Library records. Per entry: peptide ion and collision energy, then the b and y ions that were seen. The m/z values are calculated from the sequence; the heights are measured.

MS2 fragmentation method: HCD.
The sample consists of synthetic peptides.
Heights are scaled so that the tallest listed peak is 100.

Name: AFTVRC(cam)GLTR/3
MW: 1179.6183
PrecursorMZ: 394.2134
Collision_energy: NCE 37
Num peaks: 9
175.119 100 y1+
219.113 3 b2+
276.167 5 y2+
381.706 4 y6++
431.240 9 y7++
446.272 7 y4+
481.764 25 y8++
555.298 6 y9++
606.303 13 y5+

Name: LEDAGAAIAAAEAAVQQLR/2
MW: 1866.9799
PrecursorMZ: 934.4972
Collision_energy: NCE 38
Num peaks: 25
175.119 24 y1+
243.134 14 b2+
288.203 6 y2+
358.161 26 b3+
416.262 6 y3+
429.198 4 b4+
486.219 4 b5+
544.320 14 y4+
557.257 10 b6+
628.294 15 b7+
643.389 10 y5+
714.426 12 y6+
741.378 2 b8+
785.463 31 y7+
883.452 2 b10+
914.505 23 y8+
985.543 42 y9+
1056.580 52 y10+
1127.617 100 y11+
1240.701 44 y12+
1311.738 37 y13+
1382.775 10 y14+
1439.797 16 y15+
1510.834 3 y16+
1625.861 2 y17+

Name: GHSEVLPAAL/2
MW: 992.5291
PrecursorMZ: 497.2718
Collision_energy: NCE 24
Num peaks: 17
132.102 34 y1+
195.088 2 b2+
203.139 45 y2+
274.176 2 y3+
282.120 1 b3+
312.161 2 b6++
360.687 57 b7++
371.229 58 y4+
396.206 56 b8++
411.162 3 b4+
431.725 35 b9++
484.313 4 y5+
510.231 19 b5+
623.315 100 b6+
720.367 3 b7+
791.405 80 b8+
862.442 49 b9+

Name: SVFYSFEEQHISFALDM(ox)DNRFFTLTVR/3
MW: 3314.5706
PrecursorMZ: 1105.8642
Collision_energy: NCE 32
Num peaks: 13
175.119 69 y1+
187.108 80 b2+
334.176 100 b3+
497.239 12 b4+
577.327 56 y9++
708.359 28 y11++
974.983 31 y16++
1031.525 35 y17++
1100.054 23 y18++
1153.648 17 y9+
1228.605 18 y20++
1293.126 15 y21++
1367.627 38 b11+

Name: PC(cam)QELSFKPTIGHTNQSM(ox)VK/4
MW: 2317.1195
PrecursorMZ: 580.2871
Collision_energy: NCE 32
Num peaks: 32
147.113 35 y1+
246.181 10 y2+
258.091 25 b2+
386.149 24 b3+
412.203 7 y7++
443.559 17 y12+++
480.249 11 y4+
480.732 11 y8++
486.257 6 y13+++
499.250 13 b13+++
509.243 12 y9++
515.192 35 b4+
532.933 9 b14+++
564.291 33 y15+++
565.785 14 y10++
608.307 14 y5+
616.309 16 y11++
628.276 19 b5+
642.644 6 b17+++
664.835 100 y12++
687.686 9 y18+++
691.656 7 b18+++
715.308 15 b6+
722.350 23 y6+
728.882 9 y13++
741.030 23 y19+++
748.372 12 b13++
802.417 6 y14++
823.398 25 y7+
845.933 9 y15++
862.376 11 b7+
1017.478 6 y9+

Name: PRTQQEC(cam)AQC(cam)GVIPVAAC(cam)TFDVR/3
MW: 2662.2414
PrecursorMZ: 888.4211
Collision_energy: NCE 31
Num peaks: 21
175.119 7 y1+
274.187 27 y2+
486.222 3 b8++
536.283 3 y4+
550.251 7 b9++
568.282 20 y10++
624.824 3 y11++
658.777 22 b11++
708.311 12 b12++
740.369 5 b6+
797.361 5 y6+
868.398 8 y7+
939.435 21 y8+
971.436 8 b8+
1038.504 6 y9+
1099.495 12 b9+
1135.556 100 y10+
1248.641 11 y11+
1316.547 4 b11+
1415.615 5 b12+
1528.699 11 b13+

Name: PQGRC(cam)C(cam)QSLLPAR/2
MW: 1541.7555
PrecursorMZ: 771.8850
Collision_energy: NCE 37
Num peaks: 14
175.119 100 y1+
226.119 35 b2+
343.209 70 y3+
439.241 10 b4+
444.184 8 b7++
456.293 9 y4+
487.700 26 b8++
569.377 12 y5+
656.409 13 y6+
659.329 22 y11++
944.498 8 y8+
1087.477 13 b9+
1104.529 25 y9+
1200.561 33 b10+

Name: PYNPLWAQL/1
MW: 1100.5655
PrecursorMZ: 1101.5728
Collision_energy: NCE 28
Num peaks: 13
260.160 9 y2+
261.123 8 b2+
331.198 2 y3+
375.166 73 b3+
472.219 30 b4+
517.277 13 y4+
585.303 76 b5+
630.361 1 y5+
727.414 100 y6+
771.382 80 b6+
841.457 10 y7+
842.420 70 b7+
970.478 34 b8+

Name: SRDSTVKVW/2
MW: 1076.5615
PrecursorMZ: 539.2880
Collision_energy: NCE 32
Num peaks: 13
205.097 35 y1+
244.140 2 b2+
304.166 28 y2+
359.167 4 b3+
387.709 4 b7++
432.261 5 y3+
437.243 100 b8++
446.199 1 b4+
547.247 14 b5+
646.315 93 b6+
774.410 79 b7+
834.436 1 y7+
873.479 11 b8+

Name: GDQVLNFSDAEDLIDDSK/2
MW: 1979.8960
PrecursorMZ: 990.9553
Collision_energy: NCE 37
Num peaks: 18
147.113 9 y1+
173.056 28 b2+
234.145 40 y2+
301.114 100 b3+
349.172 20 y3+
400.183 28 b4+
464.199 45 y4+
513.267 3 b5+
577.283 29 y5+
690.367 24 y6+
805.394 16 y7+
934.436 8 y8+
1005.474 13 y9+
1120.500 8 y10+
1207.532 15 y11+
1354.601 6 y12+
1468.644 7 y13+
1581.728 4 y14+

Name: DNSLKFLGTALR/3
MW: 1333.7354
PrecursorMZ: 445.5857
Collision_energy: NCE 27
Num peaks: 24
175.119 8 y1+
180.124 1 y3++
230.077 20 b2+
230.648 5 y4++
259.158 1 y5++
279.648 1 b5++
288.203 14 y2+
315.700 1 y6++
317.109 6 b3+
359.240 31 y3+
430.193 6 b4+
453.282 21 y8++
460.288 24 y4+
509.824 7 y9++
517.309 100 y5+
553.340 31 y10++
558.288 5 b5+
610.362 3 y11++
630.393 19 y6+
705.357 24 b6+
777.462 23 y7+
818.441 2 b7+
875.462 2 b8+
905.557 3 y8+

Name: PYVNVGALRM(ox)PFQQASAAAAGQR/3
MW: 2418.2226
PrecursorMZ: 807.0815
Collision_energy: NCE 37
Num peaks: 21
175.119 20 y1+
261.123 100 b2+
360.192 23 b3+
360.199 23 y3+
431.236 8 y4+
474.235 20 b4+
502.273 10 y5+
573.303 17 b5+
573.310 17 y6+
644.347 12 y7+
731.379 23 y8+
802.417 18 y9+
923.967 7 b17++
923.971 7 y18++
930.475 12 y10+
1030.523 7 b20++
1030.526 7 y20++
1058.534 9 y11+
1080.061 5 y21++
1205.602 4 y12+
1302.655 17 y13+

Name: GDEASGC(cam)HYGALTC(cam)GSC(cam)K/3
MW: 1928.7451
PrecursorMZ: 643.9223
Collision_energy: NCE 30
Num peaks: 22
147.113 20 y1+
173.056 46 b2+
302.098 30 b3+
307.143 10 y2+
356.641 8 y6++
373.135 9 b4+
394.175 5 y3+
413.183 4 y7++
451.197 20 y4+
611.228 29 y5+
627.274 20 y11++
707.289 11 y12++
712.275 36 y6+
735.800 27 y13++
779.316 100 y14++
814.834 72 y15++
825.359 17 y7+
879.356 24 y16++
896.396 12 y8+
953.418 30 y9+
1116.481 23 y10+
1253.540 5 y11+

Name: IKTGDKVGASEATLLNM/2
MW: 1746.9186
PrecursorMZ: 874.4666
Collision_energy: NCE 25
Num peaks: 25
150.058 3 y1+
242.186 23 b2+
264.101 45 y2+
343.234 5 b3+
377.185 22 y3+
490.269 7 y4+
515.282 9 b5+
579.312 7 b12++
591.317 6 y5+
629.836 46 b13++
643.377 8 b6+
686.378 87 b14++
742.446 11 b7+
742.920 100 b15++
799.467 7 b8+
799.941 79 b16++
870.504 16 b9+
1006.487 5 y10+
1086.579 9 b11+
1157.616 16 b12+
1233.651 5 y12+
1258.664 16 b13+
1371.748 25 b14+
1484.832 23 b15+
1506.747 9 y15+